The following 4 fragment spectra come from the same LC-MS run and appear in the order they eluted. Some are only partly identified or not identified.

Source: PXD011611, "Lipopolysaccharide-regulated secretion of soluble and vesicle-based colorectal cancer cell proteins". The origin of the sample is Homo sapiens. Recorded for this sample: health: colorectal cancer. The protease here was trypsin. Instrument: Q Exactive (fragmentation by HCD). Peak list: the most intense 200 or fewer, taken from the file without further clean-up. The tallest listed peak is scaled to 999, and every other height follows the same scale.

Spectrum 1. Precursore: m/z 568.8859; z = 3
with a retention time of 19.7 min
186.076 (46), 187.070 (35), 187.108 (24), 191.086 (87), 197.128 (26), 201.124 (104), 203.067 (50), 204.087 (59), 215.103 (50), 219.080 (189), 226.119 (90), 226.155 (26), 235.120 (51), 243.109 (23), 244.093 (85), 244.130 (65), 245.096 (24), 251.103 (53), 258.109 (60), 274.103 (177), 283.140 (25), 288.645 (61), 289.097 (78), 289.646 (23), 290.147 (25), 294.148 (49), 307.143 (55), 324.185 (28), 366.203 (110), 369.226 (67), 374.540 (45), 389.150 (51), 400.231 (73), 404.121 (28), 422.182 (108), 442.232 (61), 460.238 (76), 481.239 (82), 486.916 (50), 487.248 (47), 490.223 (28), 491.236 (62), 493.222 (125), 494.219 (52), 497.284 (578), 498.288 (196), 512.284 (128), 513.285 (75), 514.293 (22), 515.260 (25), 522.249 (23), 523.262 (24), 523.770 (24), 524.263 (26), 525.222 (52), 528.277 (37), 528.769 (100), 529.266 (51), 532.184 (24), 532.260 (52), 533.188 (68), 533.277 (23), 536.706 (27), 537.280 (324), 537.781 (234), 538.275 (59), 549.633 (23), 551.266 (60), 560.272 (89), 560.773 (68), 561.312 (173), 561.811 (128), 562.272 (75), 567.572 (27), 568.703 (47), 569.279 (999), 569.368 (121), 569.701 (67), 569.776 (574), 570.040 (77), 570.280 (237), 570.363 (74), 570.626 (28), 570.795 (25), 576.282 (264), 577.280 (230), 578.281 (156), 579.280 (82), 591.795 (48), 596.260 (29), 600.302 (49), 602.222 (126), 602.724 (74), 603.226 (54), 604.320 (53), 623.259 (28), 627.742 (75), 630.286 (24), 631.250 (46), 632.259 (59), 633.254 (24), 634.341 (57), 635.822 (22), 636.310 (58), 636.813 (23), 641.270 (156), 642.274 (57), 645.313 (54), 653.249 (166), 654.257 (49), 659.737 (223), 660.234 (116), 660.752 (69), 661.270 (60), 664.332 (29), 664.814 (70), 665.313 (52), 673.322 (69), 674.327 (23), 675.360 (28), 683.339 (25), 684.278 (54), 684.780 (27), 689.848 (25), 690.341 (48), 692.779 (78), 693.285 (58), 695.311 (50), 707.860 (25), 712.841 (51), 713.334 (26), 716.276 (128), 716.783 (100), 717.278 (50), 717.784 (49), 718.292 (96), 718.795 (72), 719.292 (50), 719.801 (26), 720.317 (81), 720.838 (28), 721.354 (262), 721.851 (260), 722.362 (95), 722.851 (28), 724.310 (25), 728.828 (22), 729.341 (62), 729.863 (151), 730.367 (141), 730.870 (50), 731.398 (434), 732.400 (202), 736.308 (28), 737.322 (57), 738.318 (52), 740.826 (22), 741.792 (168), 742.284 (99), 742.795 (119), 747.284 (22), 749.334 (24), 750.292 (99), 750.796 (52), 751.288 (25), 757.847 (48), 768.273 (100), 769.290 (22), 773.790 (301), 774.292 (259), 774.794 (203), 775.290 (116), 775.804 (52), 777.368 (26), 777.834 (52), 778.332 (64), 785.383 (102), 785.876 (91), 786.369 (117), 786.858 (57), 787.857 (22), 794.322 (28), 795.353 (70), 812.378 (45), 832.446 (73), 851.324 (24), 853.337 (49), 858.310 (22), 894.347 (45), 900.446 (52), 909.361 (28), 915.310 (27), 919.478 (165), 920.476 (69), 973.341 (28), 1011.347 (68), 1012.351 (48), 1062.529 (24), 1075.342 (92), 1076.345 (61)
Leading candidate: SADLDKC(+57.02)M(+15.99)DC(+57.02)ASC(+57.02)R
Chance of being right: 99%
Chemical formula: C62H105N21O27S4
Error: -0.8 ppm
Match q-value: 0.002
Protein: Tumor necrosis factor receptor superfamily member 12A (TNFRSF12A, Q9NP84)
Termini: one end was not made by the enzyme
Fragment assignments:
mz,ion
422.18,y3+
493.22,y4+
653.25,y5+
768.27,y6+
915.31,y7+
1075.34,y8+
602.22,y9++
659.74,y10++
716.28,y11++
773.79,y12++
274.10,b3+
1011.35,y8-CH4SO+
684.28,y11-CH4SO++
741.79,y12-CH4SO++
307.14,b6-NH3++
602.72,y9++ iso1
603.23,y9++ iso2
654.26,y5+ iso1
660.23,y10++ iso1
684.78,y11-CH4SO++ iso1
716.78,y11++ iso1
717.28,y11++ iso2
717.78,y11++ iso3
774.29,y12++ iso1
774.79,y12++ iso2
775.29,y12++ iso3
1012.35,y8-CH4SO+ iso1
1076.35,y8+ iso1

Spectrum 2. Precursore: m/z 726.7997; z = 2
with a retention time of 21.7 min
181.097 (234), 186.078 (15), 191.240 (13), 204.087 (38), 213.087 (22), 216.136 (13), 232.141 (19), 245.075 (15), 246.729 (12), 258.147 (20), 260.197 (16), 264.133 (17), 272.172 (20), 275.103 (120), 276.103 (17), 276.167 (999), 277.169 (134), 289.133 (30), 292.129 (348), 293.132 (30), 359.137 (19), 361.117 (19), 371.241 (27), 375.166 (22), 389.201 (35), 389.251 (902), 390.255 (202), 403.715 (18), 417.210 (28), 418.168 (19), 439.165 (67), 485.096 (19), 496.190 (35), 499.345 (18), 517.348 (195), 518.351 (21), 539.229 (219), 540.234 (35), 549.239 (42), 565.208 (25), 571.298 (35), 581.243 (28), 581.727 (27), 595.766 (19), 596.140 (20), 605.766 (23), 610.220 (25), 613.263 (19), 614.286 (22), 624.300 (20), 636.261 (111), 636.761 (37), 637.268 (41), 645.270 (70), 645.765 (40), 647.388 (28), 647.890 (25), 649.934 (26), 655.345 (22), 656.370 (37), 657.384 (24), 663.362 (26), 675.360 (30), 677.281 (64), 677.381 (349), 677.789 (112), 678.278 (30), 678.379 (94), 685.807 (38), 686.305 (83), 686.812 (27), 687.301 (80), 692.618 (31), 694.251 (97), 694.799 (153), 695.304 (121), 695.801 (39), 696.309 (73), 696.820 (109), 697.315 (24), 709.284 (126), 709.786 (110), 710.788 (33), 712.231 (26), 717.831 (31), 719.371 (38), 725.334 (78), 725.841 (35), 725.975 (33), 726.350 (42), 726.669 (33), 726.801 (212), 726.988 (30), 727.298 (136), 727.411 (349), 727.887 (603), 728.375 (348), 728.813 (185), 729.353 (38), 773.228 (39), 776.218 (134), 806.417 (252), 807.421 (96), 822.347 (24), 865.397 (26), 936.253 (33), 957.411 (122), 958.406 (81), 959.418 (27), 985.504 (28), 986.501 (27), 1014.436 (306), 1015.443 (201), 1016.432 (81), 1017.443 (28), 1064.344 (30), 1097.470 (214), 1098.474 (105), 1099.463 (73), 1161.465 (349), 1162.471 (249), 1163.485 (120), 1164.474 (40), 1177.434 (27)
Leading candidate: YQM(+15.99)GC(+47.98)EC(+57.02)KITR
Chance of being right: 90%
Chemical formula: C56H93N17O22S3
Error: +0.4 ppm
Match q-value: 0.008
Protein: Metalloproteinase inhibitor 2 (TIMP2, P16035)
Fragment assignments:
mz,ion
276.17,y2+
389.25,y3+
517.35,y4+
677.38,y5+
806.42,y6+
403.72,y6++
957.41,y7+
1014.44,y8+
1161.47,y9+
581.24,y9++
645.27,y10++
292.13,b2+
439.17,b3+
496.19,b4+
776.22,b6+
936.25,b7+
1064.34,b8+
1177.43,b9+
371.24,y3-H2O+
499.35,y4-H2O+
1097.47,y9-CH4SO+
549.24,y9-CH4SO++
636.26,y10-H2O++
275.10,b2-NH3+
375.17,b3-CH4SO+
264.13,a2+
694.80,prec-CH4SO++
726.80,prec++
276.10,int(QM(+15.99))
289.13,int(C(+57.02)K)
277.17,y2+ iso1
293.13,b2+ iso1
390.26,y3+ iso1
518.35,y4+ iso1
636.76,y10-H2O++ iso1
637.27,y10-H2O++ iso2
678.38,y5+ iso1
695.30,prec-CH4SO++ iso1
695.80,prec-CH4SO++ iso2
727.30,prec++ iso1
807.42,y6+ iso1
1015.44,y8+ iso1
1098.47,y9-CH4SO+ iso1
1162.47,y9+ iso1

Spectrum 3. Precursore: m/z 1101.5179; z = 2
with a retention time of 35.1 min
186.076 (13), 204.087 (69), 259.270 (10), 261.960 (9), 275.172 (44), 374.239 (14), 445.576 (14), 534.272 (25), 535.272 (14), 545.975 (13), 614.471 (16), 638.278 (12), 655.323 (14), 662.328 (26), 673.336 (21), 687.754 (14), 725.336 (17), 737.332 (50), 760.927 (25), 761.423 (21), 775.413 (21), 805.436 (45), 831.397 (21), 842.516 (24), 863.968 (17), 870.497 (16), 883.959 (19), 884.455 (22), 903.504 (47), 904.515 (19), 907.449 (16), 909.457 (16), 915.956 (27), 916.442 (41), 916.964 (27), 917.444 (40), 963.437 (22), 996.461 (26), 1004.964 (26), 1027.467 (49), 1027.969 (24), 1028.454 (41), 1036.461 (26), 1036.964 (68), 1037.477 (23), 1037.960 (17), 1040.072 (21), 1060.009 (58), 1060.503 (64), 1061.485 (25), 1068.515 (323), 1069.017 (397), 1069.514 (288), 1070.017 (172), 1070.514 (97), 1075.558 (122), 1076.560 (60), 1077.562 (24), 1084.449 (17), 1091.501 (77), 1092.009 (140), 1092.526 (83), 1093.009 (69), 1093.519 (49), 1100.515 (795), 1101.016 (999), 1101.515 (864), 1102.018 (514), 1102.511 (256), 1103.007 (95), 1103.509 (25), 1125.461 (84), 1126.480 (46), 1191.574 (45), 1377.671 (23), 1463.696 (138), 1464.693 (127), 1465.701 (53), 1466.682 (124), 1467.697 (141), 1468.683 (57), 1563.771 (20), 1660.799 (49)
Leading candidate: KC(+57.02)M(+15.99)TTVSWDGDKLQC(+57.02)VQK at M+2
Chance of being right: 99%
Chemical formula: C91H150N26O31S3
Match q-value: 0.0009
Protein: Retinol-binding protein 1 (RBP1, P09455)
Fragment assignments:
mz,ion
275.17,y2+
374.24,y3+
534.27,y4+
662.33,y5+
775.41,y6+
903.50,y7+
1075.56,y9+
1463.70,y12+
1036.46,y17++
737.33,b6+
1125.46,b9+
963.44,b16++
1027.47,b17++
673.34,b6-CH4SO+
1068.52,prec-CH4SO++
1091.50,prec-H2O++
1092.01,prec-NH3++
1100.52,prec++
535.27,y4+ iso1
904.52,y7+ iso1
1027.97,b17++ iso1
1036.96,y17++ iso1
1069.02,prec-CH4SO++ iso1
1069.51,prec-CH4SO++ iso2
1070.02,prec-CH4SO++ iso3
1076.56,y9+ iso1
1077.56,y9+ iso2
1101.02,prec++ iso1
1101.52,prec++ iso2
1102.02,prec++ iso3
1464.69,y12+ iso1
1465.70,y12+ iso2

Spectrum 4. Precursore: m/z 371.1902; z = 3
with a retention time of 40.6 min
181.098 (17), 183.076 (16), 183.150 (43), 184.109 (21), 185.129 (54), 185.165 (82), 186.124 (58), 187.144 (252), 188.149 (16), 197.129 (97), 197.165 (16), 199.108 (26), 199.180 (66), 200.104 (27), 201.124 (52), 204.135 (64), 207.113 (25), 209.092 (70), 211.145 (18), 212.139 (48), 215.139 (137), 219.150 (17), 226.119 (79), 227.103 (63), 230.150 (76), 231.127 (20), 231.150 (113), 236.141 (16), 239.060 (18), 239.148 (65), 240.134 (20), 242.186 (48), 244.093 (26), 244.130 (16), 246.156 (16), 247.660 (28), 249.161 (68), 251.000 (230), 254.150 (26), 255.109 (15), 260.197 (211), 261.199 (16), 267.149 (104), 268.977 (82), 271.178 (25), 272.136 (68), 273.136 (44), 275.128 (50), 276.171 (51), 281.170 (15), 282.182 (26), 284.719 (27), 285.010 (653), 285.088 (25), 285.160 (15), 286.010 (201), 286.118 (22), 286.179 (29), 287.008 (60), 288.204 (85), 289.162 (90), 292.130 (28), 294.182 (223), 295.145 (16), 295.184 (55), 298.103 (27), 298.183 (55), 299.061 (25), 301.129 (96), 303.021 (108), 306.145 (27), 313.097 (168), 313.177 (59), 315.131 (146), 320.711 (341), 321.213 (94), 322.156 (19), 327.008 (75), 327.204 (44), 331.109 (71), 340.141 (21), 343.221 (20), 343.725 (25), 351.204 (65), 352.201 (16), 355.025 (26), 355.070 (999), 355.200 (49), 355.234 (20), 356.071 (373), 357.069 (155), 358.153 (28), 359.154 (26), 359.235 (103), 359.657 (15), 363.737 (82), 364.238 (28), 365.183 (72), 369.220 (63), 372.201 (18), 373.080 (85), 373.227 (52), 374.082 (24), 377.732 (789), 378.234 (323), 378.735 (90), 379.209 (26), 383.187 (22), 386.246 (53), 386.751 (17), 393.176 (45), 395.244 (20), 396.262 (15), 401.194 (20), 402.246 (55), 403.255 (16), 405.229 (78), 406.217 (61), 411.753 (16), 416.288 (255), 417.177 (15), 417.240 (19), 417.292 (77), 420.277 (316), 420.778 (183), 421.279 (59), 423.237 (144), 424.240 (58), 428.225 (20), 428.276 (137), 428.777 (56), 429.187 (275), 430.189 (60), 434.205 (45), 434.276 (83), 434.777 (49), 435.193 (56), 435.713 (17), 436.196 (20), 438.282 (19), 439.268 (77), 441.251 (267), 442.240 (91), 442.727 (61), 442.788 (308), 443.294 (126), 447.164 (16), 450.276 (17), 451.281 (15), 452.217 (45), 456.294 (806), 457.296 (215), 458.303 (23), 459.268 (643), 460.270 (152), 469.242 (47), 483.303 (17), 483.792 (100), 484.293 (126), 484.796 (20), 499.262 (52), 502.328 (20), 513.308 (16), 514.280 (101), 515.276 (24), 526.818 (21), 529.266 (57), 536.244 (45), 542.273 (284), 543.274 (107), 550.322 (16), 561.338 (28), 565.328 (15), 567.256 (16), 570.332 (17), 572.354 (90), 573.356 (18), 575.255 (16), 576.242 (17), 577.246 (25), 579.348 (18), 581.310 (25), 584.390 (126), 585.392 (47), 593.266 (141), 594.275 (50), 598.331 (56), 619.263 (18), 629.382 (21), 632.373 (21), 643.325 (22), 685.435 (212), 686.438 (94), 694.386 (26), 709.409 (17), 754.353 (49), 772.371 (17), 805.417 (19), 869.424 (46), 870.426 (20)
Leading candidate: NKPEW(+15.99)FFK
Chance of being right: 40%
Not ruled out: something unlisted 60%
Fragment assignments:
mz,ion
294.18,y2+
441.25,y3+
643.33,y4+
772.37,y5+
869.42,y6+
499.26,y7++
469.24,b4+
276.17,y2-H2O+
423.24,y3-H2O+
754.35,y5-H2O+
226.12,b2-NH3+
452.22,b4-NH3+
295.18,y2+ iso1
424.24,y3-H2O+ iso1
870.43,y6+ iso1